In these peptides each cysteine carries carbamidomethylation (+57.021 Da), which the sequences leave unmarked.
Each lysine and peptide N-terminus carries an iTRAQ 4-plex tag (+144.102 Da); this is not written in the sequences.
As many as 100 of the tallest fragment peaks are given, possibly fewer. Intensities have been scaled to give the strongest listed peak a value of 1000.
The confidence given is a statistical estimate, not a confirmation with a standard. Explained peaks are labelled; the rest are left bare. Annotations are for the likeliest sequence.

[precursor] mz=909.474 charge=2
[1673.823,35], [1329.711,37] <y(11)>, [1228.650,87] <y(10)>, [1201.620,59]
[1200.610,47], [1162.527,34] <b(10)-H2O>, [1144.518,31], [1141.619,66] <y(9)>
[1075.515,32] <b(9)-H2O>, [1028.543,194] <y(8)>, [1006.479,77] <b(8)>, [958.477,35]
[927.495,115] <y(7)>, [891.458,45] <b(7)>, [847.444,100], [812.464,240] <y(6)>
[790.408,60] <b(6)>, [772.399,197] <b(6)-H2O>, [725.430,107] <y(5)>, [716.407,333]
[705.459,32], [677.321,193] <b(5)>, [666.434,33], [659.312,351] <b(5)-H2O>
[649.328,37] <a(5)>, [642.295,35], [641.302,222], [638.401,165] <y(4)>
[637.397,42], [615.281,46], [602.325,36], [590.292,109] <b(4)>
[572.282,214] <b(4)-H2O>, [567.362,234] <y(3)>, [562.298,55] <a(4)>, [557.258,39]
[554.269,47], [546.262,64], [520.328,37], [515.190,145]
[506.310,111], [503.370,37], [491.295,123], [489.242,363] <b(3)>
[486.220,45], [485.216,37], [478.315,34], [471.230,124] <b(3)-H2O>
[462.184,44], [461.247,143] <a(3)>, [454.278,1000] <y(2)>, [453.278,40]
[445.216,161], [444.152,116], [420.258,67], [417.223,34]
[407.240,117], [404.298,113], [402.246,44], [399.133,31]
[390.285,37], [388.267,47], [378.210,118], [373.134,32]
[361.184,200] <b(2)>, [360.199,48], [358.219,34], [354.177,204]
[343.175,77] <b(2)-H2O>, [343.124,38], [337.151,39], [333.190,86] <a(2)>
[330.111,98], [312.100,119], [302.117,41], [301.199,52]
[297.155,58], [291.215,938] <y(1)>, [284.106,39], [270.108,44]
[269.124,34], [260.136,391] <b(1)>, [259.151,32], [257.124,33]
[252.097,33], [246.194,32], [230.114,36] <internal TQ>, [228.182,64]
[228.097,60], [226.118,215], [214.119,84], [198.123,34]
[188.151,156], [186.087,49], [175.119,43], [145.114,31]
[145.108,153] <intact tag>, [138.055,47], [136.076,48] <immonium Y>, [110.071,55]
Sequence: DTQTSITDSSAIYK (very high)
Calculated monoisotopic mass: 1816.9298 Da; Bonds covered: 13 of 13; From protein: Signal recognition particle receptor subunit beta (Srprb, P47758)

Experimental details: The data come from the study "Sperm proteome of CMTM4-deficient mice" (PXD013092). Organism(s): Mus musculus. Sample details: material: sperm; itraq mix: Cmtm4 knockout and wild type. The digestion used trypsin. Mass spectrometer: Q Exactive.